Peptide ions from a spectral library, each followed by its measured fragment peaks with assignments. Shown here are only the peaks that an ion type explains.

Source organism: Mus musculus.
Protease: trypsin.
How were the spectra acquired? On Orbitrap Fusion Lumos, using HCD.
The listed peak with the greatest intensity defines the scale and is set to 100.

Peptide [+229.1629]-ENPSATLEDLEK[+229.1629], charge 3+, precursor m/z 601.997
<pre>
187.144 = 19 [int. TL-CO]
197.128 = 5 [int. TL-H2O]
201.123 = 11 [int. DL-CO]
215.139 = 17 [int. TL]
229.118 = 4 [int. DL]
230.170 = 40 [cleaved tag]
243.134 = 9 [int. LE]
245.077 = 6 [int. ED]
358.161 = 6 [int. LED]
359.213 = 15 [b1]
376.276 = 100 [y1]
445.261 = 5 [a2]
473.256 = 79 [b2]
487.308 = 15 [y2-H2O]
505.318 = 95 [y2]
570.307 = 5 [b3]
618.402 = 42 [y3]
629.346 = 6 [a4]
639.330 = 16 [b4-H2O]
657.340 = 36 [b4]
700.382 = 19 [a5]
710.367 = 8 [b5-H2O]
715.419 = 4 [y4-H2O]
728.377 = 58 [b5]
733.429 = 41 [y4]
801.430 = 9 [a6]
811.414 = 51 [b6-H2O]
829.425 = 46 [b6]
844.459 = 12 [y5-H2O]
862.471 = 34 [y5]
942.508 = 5 [b7]
975.557 = 6 [y6]
1186.577 = 14 [b9]
1187.579 = 19 [b9 M+1]
</pre>
Assignment confidence: very high

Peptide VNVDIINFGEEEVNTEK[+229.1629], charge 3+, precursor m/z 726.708
<pre>
120.081 = 17 [immonium F]
186.124 = 15 [a2]
187.071 = 14 [int. GE]
197.092 = 13 [b2-NH3]
201.123 = 13 [int. DI-CO]
214.119 = 78 [b2]
228.134 = 12 [int. IN]
229.118 = 13 [int. DI]
230.170 = 36 [cleaved tag]
231.097 = 6 [int. TE]
234.124 = 12 [int. NF-CO]
241.082 = 13 [int. EE-H2O]
259.092 = 19 [int. EE]
262.119 = 13 [int. NF]
313.187 = 9 [b3]
316.114 = 9 [int. GEE]
328.187 = 9 [int. VDI]
329.146 = 25 [int. NVD]
334.140 = 7 [int. FGE]
342.203 = 7 [int. DII]
351.703 = 6 [y4-H2O(2+)]
376.276 = 84 [y1]
411.188 = 9 [b4-NH3]
428.214 = 27 [b4]
442.230 = 24 [int. NVDI]
445.157 = 6 [int. GEEE]
448.183 = 6 [int. NFGE]
487.308 = 10 [y2-H2O]
505.318 = 71 [y2]
513.303 = 7 [a5]
524.272 = 6 [b5-NH3]
541.298 = 16 [b5]
588.355 = 9 [y3-H2O]
606.366 = 60 [y3]
702.398 = 29 [y4-H2O]
703.384 = 39 [y4-NH3]
720.409 = 100 [y4]
801.466 = 9 [y5-H2O]
802.454 = 16 [y5-NH3]
819.477 = 25 [y5]
930.508 = 6 [y6-H2O]
931.501 = 9 [y6-NH3]
948.519 = 12 [y6]
1059.550 = 5 [y7-H2O]
1060.544 = 7 [y7-NH3]
1077.560 = 6 [y7]
1246.607 = 9 [y9-NH3]
1263.627 = 5 [y9]
</pre>
Assignment confidence: very high

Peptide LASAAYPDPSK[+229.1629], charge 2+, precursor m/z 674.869
<pre>
136.076 = 6 [immonium Y]
157.134 = 2 [a2]
159.076 = 3 [int. AS]
185.092 = 3 [int. PS]
185.128 = 4 [b2]
207.113 = 2 [int. AY-CO]
212.103 = 6 [int. ASA-H2O]
213.087 = 4 [int. PD]
230.114 = 8 [int. ASA]
230.170 = 5 [cleaved tag]
235.108 = 2 [int. AY]
254.150 = 4 [b3-H2O]
261.123 = 1 [int. YP]
272.161 = 3 [b3]
301.151 = 6 [int. ASAA]
306.145 = 2 [int. AAY]
315.203 = 1 [a4]
325.187 = 5 [b4-H2O]
343.198 = 3 [b4]
376.150 = 1 [int. YPD]
376.276 = 9 [y1]
386.240 = 2 [a5]
386.724 = 1 [y5(2+)]
393.177 = 2 [int. SAAY]
396.224 = 2 [b5-H2O]
414.235 = 3 [b5]
463.308 = 4 [y2]
468.255 = 1 [y6(2+)]
542.350 = 2 [y3-H2O]
560.361 = 100 [y3]
772.440 = 39 [y5]
935.503 = 6 [y6]
1006.539 = 2 [y7]
</pre>
Assignment confidence: very high